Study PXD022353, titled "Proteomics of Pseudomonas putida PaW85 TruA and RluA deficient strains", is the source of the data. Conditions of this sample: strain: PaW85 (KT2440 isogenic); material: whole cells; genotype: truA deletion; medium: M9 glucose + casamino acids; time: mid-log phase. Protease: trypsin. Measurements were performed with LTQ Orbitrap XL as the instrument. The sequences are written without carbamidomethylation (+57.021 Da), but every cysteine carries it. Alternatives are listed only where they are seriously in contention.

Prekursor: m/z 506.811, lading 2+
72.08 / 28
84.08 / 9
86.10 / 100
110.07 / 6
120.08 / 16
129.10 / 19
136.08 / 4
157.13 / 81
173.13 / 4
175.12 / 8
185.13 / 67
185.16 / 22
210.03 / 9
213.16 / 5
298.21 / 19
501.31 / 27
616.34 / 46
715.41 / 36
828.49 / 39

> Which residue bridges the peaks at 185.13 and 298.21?
Difference 113.08, in line with leucine or isoleucine (L/I) (residue mass 113.08).

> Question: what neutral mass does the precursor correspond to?
First m/z − 1.00728, then × 2: 1011.607 Da.

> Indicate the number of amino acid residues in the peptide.
10 residues long.

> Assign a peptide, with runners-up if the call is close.
AILVDGLGVR (secure)

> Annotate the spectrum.
imm. V	72.08
imm. L/I	86.10
a(2)	157.13
y(1)	175.12
b(2)	185.13
int(LV-CO)	185.16
int(LV)	213.16
b(3)	298.21
y(5)	501.31
y(6)	616.34
y(7)	715.41
y(8)	828.49

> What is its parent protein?
Riboflavin biosynthesis protein (ribF, Q88Q93), residues 109 to 118.

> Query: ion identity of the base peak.
The peak at m/z 86.10 is the ion imm. L/I, which here means the immonium ion of leucine or isoleucine.